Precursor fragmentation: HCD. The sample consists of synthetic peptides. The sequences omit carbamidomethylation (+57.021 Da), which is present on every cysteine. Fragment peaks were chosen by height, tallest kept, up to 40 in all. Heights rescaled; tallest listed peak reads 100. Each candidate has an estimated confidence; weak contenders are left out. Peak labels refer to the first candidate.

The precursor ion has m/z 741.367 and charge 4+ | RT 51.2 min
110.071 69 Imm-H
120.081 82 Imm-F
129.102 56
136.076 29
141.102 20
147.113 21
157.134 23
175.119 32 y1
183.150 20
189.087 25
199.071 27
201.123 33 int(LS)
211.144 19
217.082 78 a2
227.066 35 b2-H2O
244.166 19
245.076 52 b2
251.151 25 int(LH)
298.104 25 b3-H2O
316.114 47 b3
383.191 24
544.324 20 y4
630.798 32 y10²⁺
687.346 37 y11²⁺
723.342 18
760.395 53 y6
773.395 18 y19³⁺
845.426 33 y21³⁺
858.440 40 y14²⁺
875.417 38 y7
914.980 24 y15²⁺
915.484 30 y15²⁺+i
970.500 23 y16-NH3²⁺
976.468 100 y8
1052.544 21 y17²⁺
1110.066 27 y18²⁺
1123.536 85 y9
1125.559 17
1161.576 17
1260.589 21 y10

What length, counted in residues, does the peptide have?
Number of residues: 25.

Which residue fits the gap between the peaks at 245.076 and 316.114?
It works out to 71.038, which fits alanine (A) (residue mass 71.037).

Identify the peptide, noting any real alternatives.
EDALSEVDFQLKVDLHFTDSEQQLR
Match confidence: very strong, 99%

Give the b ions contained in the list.
b2 and b3.